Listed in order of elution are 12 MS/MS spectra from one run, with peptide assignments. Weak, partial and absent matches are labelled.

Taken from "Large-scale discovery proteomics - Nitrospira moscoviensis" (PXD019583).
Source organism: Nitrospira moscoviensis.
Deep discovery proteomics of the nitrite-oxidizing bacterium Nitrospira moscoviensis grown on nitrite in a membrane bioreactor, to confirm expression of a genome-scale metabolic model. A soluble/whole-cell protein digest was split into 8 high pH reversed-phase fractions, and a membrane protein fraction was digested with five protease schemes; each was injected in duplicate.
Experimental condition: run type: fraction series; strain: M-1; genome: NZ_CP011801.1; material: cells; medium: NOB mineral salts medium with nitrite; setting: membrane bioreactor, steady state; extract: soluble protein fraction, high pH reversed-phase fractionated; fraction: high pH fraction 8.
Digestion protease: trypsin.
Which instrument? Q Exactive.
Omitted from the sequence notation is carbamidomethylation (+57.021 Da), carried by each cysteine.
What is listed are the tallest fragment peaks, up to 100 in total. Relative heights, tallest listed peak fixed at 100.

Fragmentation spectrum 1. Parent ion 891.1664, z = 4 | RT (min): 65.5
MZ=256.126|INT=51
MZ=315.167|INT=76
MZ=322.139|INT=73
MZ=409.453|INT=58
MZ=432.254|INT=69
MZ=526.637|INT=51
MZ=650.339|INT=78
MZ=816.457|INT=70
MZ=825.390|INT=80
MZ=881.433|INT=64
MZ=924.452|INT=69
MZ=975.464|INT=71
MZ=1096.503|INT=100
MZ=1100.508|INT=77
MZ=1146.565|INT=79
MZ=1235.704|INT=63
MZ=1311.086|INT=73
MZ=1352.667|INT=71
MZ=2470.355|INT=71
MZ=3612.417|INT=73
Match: YPSAYLDKPFTQQYASHDHNVGDVMFDREK at M+3
Assignment confidence: 0.60
Ion assignments:
m/z 1096.503: y9
m/z 825.390: y6
m/z 1311.086: y22²⁺
m/z 322.139: SAY internal
m/z 432.254: y3
m/z 924.452: y7
m/z 256.126: PSA internal

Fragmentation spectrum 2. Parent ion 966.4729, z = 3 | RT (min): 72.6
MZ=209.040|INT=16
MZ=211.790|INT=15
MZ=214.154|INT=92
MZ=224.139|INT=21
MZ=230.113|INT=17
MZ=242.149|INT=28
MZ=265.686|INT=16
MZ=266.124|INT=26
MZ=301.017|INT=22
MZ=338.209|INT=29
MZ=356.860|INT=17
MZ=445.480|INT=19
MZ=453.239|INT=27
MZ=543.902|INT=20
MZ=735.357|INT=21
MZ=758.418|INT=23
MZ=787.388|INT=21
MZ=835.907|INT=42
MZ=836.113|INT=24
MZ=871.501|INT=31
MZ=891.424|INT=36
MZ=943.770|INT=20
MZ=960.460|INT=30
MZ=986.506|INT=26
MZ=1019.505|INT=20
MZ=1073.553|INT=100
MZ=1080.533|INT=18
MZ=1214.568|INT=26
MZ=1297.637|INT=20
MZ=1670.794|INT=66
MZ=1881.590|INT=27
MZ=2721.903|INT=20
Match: QLLDFSQQHQPEFSHSDINQVIER at M+2
Assignment confidence: 0.90
Modified residues: none; Chemical formula: C126H191N37O42; Order not shown by the fragments: Q1-L2, L3-Q8, H9-Q10, E12-F13, S14-H15, S16-D17, N19-R24
Ion assignments:
m/z 1073.553: y9
m/z 214.154: a2
m/z 1670.794: y14
m/z 835.907: y14²⁺
m/z 891.424: y15-NH3²⁺
m/z 871.501: y7
m/z 960.460: b8
m/z 338.209: b3-NH3
m/z 242.149: b2
m/z 453.239: b4-NH3
m/z 266.124: QH internal
m/z 758.418: y6
m/z 224.139: b2-H2O
m/z 787.388: y13²⁺
m/z 1297.637: y11

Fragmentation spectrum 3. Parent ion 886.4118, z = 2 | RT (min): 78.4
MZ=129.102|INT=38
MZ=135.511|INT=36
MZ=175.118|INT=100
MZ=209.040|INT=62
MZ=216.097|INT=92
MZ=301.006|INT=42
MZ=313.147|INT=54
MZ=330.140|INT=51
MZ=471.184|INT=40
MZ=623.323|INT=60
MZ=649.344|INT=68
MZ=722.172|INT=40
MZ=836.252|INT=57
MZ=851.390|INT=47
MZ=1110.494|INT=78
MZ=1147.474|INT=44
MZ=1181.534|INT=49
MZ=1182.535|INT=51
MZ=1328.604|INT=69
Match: TNNLFACVSDFNAAAR at M+1
Assignment confidence: 0.99
Modified residues: only the fixed ones; Chemical formula: C75H115N23O25S; Order not shown by the fragments: T1-N2, C7-V8, S9-D10, F11-A15
Ion assignments:
m/z 175.118: y1
m/z 216.097: b2
m/z 1110.494: y10
m/z 1328.604: y12
m/z 649.344: y6
m/z 330.140: b3
m/z 1182.535: y11 13C
m/z 1181.534: y11
m/z 851.390: y8

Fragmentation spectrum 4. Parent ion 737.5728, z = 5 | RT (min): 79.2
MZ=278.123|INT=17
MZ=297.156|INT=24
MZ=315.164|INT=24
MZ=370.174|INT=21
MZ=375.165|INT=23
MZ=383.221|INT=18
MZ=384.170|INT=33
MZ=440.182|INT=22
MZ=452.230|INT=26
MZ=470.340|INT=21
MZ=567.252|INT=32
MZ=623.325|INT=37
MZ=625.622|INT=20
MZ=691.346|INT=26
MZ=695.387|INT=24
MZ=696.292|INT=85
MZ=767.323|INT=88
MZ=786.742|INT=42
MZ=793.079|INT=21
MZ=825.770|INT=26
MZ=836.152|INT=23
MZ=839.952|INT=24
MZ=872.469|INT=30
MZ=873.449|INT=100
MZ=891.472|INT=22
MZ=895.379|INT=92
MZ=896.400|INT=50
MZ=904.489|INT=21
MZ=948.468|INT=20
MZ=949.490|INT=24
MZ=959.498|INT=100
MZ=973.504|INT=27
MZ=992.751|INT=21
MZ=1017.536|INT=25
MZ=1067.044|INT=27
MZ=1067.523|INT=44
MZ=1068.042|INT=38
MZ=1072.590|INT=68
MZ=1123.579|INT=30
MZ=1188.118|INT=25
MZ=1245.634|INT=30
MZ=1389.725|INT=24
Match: ASHGVDEAQVNTVQLTSHEAFAGFLLSCNRPVVK at M+2
Assignment confidence: 0.85
Modified residues: only the fixed ones; Chemical formula: C160H253N47O51S; Order not shown by the fragments: A1-V5, V10-Q14, T16-H18, A20-A22, G23-L25, C28-K34
Ion assignments:
m/z 959.498: y8
m/z 895.379: b9
m/z 767.323: b8
m/z 696.292: b7
m/z 1072.590: y9
m/z 384.170: b8²⁺
m/z 567.252: b6
m/z 872.469: y7
m/z 1123.579: y20²⁺
m/z 1067.044: y19²⁺
m/z 452.230: b5
m/z 695.387: y12²⁺
m/z 839.952: y15²⁺
m/z 297.156: VNT-H2O internal
m/z 315.164: VNT internal
m/z 375.165: b8-H2O²⁺
m/z 904.489: y16²⁺
m/z 278.123: b3-H2O

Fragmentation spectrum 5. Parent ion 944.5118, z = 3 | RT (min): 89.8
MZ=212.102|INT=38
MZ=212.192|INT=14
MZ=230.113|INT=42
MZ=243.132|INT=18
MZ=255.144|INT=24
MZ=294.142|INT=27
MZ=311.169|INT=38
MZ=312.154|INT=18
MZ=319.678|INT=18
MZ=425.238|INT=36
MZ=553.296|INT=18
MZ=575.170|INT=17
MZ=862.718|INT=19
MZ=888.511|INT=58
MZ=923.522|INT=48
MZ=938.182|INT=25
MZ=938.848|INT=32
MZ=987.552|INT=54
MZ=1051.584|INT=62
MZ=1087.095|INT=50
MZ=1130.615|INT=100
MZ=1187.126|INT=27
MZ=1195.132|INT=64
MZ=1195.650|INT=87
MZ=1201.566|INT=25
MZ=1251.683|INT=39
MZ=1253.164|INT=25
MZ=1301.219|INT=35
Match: QTVLESAQQAGVAVLVNRPLNAMPAPR at M+1
Assignment confidence: 0.90
Modified residues: none; Chemical formula: C122H208N38O37S; Order not shown by the fragments: Q1-T2, E5-S6, A10-A22, M23-R27
Ion assignments:
m/z 1130.615: b22²⁺
m/z 1195.132: y23²⁺
m/z 1051.584: y20²⁺
m/z 987.552: y19²⁺
m/z 1087.095: y21²⁺
m/z 923.522: y18²⁺
m/z 230.113: b2
m/z 1251.683: y24²⁺
m/z 212.102: b2-H2O
m/z 311.169: b3-H2O
m/z 425.238: b4-NH3
m/z 1301.219: y25²⁺
m/z 1187.126: b23-H2O²⁺
m/z 938.182: p-H2O³⁺
m/z 255.144: y2-NH3
m/z 243.132: LE internal
m/z 553.296: b5-H2O
m/z 312.154: b3-NH3

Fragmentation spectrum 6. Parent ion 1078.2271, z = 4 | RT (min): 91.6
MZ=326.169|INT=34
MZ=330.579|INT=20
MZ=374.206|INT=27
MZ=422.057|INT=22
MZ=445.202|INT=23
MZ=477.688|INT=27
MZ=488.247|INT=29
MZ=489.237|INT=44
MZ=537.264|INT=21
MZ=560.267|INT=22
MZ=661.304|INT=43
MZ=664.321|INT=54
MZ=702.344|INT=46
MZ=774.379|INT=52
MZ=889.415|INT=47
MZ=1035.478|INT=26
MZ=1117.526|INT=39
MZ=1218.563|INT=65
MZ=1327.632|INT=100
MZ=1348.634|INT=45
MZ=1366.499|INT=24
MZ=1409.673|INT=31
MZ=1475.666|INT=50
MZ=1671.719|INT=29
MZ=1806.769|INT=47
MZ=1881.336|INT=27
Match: LDPYINVDPGTMN[Deamidated]PYQHGEVYVTDDGAETDLDLGHYER
Assignment confidence: 0.25
Other contenders: LDPYIN[Deamidated]VDPGTMNPYQHGEVYVTDDGAETDLDLGHYER (0.25); LDPYINVDPGTMNPYQ[Deamidated]HGEVYVTDDGAETDLDLGHYER (0.05)
Ion assignments for the first candidate:
m/z 1218.563: y10
m/z 774.379: y6
m/z 1475.666: y13
m/z 889.415: y7
m/z 1806.769: y16
m/z 702.344: PYINVD internal
m/z 489.237: b4
m/z 661.304: y5
m/z 1117.526: y9
m/z 326.169: b3
m/z 488.247: PYIN internal
m/z 374.206: PYI internal

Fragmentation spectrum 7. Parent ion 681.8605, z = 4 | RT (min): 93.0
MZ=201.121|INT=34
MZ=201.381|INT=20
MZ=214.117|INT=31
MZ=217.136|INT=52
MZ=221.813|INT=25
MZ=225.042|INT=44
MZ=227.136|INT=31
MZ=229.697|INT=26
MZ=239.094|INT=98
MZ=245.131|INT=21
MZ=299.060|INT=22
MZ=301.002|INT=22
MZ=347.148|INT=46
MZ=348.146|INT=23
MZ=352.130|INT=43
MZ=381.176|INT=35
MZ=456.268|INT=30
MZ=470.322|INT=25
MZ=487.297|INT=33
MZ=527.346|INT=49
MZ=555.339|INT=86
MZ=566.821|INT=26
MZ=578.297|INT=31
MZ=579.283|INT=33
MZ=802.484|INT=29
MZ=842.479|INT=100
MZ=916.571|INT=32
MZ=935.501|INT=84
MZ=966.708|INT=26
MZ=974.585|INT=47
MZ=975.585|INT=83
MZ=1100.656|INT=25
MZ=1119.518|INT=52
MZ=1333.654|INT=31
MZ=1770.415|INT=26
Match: RLWVPPADLTAAVTLFQQHETSSR at M+1
Assignment confidence: 0.90
Modified residues: none; Chemical formula: C122H191N35O36; Order not shown by the fragments: R1-W3, P5-D8, L9-V13, T14-L15, F16-H19, E20-R24
Ion assignments:
m/z 555.339: b4
m/z 935.501: b8
m/z 1119.518: y9
m/z 527.346: a4
m/z 381.176: PPAD internal
m/z 579.283: y5
m/z 1333.654: y11
m/z 456.268: b3
m/z 802.484: b7-H2O
m/z 566.821: b10-NH3²⁺

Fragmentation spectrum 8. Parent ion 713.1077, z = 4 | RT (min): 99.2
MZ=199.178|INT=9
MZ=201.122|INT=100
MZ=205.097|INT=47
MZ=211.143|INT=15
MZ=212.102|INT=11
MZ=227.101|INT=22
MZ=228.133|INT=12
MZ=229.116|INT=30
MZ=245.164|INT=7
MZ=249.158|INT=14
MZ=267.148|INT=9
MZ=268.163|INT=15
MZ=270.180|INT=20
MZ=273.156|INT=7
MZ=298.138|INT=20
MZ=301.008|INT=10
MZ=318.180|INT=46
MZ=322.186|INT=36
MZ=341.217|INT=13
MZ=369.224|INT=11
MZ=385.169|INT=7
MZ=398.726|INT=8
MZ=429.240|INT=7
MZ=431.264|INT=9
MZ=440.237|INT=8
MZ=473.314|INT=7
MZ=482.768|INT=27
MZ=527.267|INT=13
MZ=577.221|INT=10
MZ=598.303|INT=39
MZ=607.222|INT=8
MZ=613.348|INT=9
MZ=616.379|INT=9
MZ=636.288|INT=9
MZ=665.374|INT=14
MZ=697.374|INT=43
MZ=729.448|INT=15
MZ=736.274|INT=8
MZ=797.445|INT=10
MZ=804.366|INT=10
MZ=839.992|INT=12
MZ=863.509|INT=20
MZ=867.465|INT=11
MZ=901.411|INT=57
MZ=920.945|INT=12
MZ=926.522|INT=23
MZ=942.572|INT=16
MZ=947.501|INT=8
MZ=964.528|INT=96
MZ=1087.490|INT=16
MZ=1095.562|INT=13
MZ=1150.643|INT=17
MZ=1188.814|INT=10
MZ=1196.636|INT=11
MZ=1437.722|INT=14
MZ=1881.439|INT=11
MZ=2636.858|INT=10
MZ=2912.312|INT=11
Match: GFLLWSVDYPEASSVTMPAVVASGHAR at M+2
Assignment confidence: 0.90
Modified residues: none; Chemical formula: C129H195N33O38S; Order not shown by the fragments: G1-F2, W5-T16, G24-R27
Ion assignments:
m/z 964.528: y10
m/z 205.097: b2
m/z 318.180: b3
m/z 697.374: y7
m/z 598.303: y6
m/z 322.186: y10³⁺
m/z 482.768: y10²⁺
m/z 298.138: PEA internal
m/z 270.180: AVV internal
m/z 268.163: PAV internal
m/z 527.267: y5
m/z 1095.562: y11
m/z 341.217: AVVA internal
m/z 867.465: y9
m/z 431.264: b4
m/z 440.237: y4
m/z 398.726: y8²⁺
m/z 947.501: y10-NH3
m/z 385.169: PEAS internal

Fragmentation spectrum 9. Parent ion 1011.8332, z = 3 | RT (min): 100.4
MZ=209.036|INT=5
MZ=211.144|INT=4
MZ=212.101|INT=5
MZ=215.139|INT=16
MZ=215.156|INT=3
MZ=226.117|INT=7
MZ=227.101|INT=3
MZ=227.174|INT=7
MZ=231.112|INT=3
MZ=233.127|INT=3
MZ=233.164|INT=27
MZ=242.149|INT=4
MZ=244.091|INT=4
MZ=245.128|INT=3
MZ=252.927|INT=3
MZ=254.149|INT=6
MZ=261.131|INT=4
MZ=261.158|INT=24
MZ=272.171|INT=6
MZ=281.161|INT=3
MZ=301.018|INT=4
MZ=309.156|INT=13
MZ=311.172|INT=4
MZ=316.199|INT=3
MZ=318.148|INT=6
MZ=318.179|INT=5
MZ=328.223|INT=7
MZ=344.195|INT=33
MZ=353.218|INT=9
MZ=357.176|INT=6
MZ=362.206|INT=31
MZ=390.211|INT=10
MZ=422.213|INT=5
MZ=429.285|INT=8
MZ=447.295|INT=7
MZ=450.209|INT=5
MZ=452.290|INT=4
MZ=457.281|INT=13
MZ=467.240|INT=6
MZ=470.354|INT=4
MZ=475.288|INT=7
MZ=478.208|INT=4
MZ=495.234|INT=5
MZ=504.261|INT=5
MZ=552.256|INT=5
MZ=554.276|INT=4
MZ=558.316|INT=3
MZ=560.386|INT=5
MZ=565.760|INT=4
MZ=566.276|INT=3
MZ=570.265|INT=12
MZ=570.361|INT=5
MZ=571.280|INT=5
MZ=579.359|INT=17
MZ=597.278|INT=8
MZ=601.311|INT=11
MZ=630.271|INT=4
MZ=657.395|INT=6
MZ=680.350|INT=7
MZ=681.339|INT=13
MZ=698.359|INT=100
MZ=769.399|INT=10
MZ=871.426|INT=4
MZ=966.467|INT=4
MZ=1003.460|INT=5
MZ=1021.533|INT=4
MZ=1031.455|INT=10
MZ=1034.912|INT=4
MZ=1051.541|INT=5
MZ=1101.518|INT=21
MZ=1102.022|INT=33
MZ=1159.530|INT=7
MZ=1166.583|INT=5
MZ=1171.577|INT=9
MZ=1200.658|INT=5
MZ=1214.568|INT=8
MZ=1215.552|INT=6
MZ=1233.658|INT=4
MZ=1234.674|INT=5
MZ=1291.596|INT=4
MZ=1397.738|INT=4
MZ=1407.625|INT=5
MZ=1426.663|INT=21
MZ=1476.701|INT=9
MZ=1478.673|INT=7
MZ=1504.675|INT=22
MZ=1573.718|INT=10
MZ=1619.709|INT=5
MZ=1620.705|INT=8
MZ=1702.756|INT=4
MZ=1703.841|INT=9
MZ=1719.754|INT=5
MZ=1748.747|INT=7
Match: LFTLLQDPFTDRPGMEPYAAAPPNWGK at M+1
Assignment confidence: 0.90
Modified residues: none; Chemical formula: C141H206N34O39S; Order not shown by the fragments: L1-F2, L5-D7, P8-D11, R12-E16, P17-A20, W25-K27
Ion assignments:
m/z 698.359: y6
m/z 1102.022: y20²⁺ 13C
m/z 344.195: b3-H2O
m/z 362.206: b3
m/z 233.164: a2
m/z 261.158: b2
m/z 1101.518: y20²⁺
m/z 215.139: TL internal
m/z 309.156: PPN internal
m/z 457.281: b4-H2O
m/z 681.339: y6-NH3
m/z 601.311: y5
m/z 390.211: y3
m/z 769.399: y7
m/z 1171.577: y11
m/z 475.288: b4
m/z 447.295: a4
m/z 328.223: TLL internal
m/z 227.174: LL internal
m/z 357.176: LQD internal
m/z 552.256: PPNWG internal
m/z 212.101: PN internal
m/z 504.261: y4
m/z 495.234: PPNW internal
m/z 570.361: b5-H2O
m/z 871.426: y16²⁺
m/z 244.091: QD internal
m/z 311.172: AAAP internal
m/z 242.149: LQ internal
m/z 227.101: EP internal
m/z 245.128: PF internal

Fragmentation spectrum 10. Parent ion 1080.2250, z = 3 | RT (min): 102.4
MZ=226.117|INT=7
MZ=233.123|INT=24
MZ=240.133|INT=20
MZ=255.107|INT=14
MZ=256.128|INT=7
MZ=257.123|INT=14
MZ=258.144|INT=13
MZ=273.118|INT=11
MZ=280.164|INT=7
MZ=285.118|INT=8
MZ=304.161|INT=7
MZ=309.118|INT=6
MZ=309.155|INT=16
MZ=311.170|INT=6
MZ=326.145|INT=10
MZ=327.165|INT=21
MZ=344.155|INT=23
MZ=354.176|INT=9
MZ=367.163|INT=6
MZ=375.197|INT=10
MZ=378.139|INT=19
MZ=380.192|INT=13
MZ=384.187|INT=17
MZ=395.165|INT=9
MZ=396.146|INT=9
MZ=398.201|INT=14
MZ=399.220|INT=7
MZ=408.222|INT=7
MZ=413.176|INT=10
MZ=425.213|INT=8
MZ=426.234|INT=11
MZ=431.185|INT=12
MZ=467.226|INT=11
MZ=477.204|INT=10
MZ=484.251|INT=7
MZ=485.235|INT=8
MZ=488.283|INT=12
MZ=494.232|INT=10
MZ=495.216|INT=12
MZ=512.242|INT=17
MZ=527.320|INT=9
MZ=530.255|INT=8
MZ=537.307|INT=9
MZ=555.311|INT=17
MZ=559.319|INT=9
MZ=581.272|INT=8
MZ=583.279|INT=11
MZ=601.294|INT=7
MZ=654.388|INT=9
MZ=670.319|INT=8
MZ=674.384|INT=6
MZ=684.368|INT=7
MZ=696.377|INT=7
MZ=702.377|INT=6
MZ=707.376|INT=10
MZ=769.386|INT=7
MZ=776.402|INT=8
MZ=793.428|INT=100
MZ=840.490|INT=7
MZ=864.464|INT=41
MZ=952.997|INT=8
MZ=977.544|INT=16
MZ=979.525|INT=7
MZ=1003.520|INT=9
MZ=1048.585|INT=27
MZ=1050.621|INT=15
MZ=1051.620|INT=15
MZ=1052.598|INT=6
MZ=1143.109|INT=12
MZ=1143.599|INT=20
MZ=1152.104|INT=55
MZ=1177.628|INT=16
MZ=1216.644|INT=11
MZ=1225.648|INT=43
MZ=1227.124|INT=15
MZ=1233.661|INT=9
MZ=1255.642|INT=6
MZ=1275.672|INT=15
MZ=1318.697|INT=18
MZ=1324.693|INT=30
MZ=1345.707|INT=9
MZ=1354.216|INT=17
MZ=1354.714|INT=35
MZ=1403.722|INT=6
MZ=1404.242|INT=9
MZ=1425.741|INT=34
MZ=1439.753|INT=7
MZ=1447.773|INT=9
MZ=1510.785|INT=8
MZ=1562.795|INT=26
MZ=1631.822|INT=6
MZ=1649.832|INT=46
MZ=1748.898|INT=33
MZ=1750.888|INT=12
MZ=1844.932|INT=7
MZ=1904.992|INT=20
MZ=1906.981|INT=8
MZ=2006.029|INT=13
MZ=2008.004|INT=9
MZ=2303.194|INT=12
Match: SAGQSVASVFPSLTGVVSHTFEALAPHALAER at M+2
Assignment confidence: 0.99
Modified residues: none; Chemical formula: C144H226N40O45; Order not shown by the fragments: S1-Q4, S8-V9, P11-L13, G15-V16, E31-R32
Ion assignments:
m/z 793.428: y7
m/z 1152.104: y22²⁺
m/z 1649.832: y15
m/z 1225.648: y23²⁺
m/z 864.464: y8
m/z 1354.714: y26²⁺ 13C
m/z 1425.741: y13
m/z 1748.898: y16
m/z 1324.693: y12
m/z 1048.585: y10
m/z 1562.795: y14
m/z 344.155: b4
m/z 1143.599: y22-NH3²⁺
m/z 240.133: SVA-H2O internal
m/z 1904.992: y18
m/z 1318.697: y25²⁺
m/z 555.311: PSLTGV internal
m/z 512.242: b6-H2O
m/z 1354.216: y26²⁺
m/z 977.544: y9
m/z 1177.628: y11
m/z 255.107: GQS-H2O internal
m/z 257.123: AGQ internal
m/z 258.144: SVA internal
m/z 2006.029: y19
m/z 1143.109: y22-H2O²⁺
m/z 431.185: b5
m/z 2303.194: y22
m/z 488.283: y4
m/z 583.279: b7-H2O
m/z 1216.644: y23-H2O²⁺
m/z 273.118: GQS internal
m/z 375.197: y3
m/z 326.145: b4-H2O
m/z 413.176: b5-H2O
m/z 559.319: y5
m/z 1003.520: y19²⁺
m/z 1345.707: y26-NH3²⁺
m/z 776.402: y7-NH3
m/z 425.213: VSHT internal
m/z 670.319: b8-H2O
m/z 530.255: b6
m/z 952.997: y18²⁺
m/z 696.377: y6
m/z 399.220: PSLT internal
m/z 304.161: y2
m/z 280.164: y5²⁺
m/z 769.386: b9-H2O
m/z 601.294: b7
m/z 1631.822: y15-H2O

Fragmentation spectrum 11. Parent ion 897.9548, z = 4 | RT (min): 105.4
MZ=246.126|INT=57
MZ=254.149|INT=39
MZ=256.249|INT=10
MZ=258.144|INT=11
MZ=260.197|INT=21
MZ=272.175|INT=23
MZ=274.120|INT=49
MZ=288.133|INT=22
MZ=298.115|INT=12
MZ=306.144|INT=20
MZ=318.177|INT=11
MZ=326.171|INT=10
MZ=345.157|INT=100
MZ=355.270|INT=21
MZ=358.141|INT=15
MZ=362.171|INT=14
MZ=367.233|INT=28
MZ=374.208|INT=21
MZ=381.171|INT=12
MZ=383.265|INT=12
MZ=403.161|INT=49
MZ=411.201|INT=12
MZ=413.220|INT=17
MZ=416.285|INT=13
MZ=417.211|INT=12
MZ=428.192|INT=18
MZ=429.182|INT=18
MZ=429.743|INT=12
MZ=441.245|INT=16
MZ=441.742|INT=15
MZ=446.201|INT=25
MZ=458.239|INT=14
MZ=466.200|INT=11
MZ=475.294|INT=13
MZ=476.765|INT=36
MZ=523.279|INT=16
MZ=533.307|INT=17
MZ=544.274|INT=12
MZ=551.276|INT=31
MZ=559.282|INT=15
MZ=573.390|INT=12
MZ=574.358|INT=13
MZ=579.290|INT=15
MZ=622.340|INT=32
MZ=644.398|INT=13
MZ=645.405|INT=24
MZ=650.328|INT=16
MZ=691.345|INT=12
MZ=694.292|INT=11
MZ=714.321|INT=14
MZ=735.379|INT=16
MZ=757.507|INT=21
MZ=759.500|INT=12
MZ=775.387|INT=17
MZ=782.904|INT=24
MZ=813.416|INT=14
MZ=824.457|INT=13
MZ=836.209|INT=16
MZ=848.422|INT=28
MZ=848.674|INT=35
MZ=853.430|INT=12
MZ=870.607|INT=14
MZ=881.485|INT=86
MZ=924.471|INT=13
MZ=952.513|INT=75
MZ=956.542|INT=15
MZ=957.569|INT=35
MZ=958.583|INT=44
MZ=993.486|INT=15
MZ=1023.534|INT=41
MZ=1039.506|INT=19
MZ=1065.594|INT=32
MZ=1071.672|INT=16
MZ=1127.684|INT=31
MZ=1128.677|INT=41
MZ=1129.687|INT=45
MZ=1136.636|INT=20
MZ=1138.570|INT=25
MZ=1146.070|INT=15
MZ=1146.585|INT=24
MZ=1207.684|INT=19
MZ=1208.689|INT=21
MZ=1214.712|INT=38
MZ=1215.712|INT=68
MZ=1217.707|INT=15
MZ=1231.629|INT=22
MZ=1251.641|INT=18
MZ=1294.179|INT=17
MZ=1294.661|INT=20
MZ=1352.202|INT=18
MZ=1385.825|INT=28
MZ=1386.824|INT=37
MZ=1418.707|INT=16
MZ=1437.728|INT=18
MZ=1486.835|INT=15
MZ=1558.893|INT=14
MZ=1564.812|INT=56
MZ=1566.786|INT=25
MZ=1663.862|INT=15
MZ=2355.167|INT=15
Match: LACLEWLDPLYVAGHWVPEMAALAGGHDVLGVK at M+1
Assignment confidence: 0.90
Modified residues: only the fixed ones; Chemical formula: C166H251N41O44S2; Order not shown by the fragments: L1-C3, E5-D8, P9-W16, P18-M20, G26-V29, L30-K33
Ion assignments:
m/z 345.157: b3
m/z 881.485: y9
m/z 952.513: y10
m/z 1564.812: y16
m/z 403.161: CLE internal
m/z 274.120: MAA internal
m/z 476.765: y10²⁺
m/z 1065.594: y11
m/z 782.904: y16²⁺
m/z 1208.689: y13 13C
m/z 374.208: PLY internal
m/z 1136.636: y12
m/z 1207.684: y13
m/z 429.182: PEMA internal
m/z 1294.179: y25²⁺
m/z 533.307: y11²⁺
m/z 441.245: y9²⁺
m/z 358.141: PEM internal
m/z 1663.862: y17
m/z 458.239: b4
m/z 824.457: y8
m/z 416.285: y4
m/z 318.177: y10³⁺
m/z 326.171: LDP internal

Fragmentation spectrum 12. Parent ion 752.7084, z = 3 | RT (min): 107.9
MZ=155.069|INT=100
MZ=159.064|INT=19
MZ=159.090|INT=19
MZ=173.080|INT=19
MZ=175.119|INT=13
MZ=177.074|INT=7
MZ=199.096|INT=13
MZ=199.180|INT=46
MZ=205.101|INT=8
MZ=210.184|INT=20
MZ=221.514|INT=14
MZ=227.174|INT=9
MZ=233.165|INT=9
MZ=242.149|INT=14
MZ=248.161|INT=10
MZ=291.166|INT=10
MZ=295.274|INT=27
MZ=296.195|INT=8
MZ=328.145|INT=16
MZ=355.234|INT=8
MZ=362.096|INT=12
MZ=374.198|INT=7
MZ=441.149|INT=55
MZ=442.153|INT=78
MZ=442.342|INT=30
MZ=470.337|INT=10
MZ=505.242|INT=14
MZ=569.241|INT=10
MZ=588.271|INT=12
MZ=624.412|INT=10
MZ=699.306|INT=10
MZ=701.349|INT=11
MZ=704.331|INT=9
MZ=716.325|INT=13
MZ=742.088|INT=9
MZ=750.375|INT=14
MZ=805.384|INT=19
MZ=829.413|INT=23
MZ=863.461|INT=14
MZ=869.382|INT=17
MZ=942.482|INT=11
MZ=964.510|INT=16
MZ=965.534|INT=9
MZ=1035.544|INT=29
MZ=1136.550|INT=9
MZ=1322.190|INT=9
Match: LIDDMLQLIVTMTAQMM[Oxidation]GSK at M+1
Assignment confidence: 0.45
Other contenders: LIDDMLQLIVTMTAQM[Oxidation]MGSK at M+1 (0.45)
Localization is not certain.
Ion assignments for the first candidate:
m/z 199.180: a2
m/z 829.413: b7
m/z 805.384: y8-CH4SO
m/z 869.382: y8
m/z 505.242: y5-CH4SO
m/z 588.271: b5
m/z 942.482: b8
m/z 701.349: b6
m/z 569.241: y5
m/z 291.166: y3
m/z 227.174: b2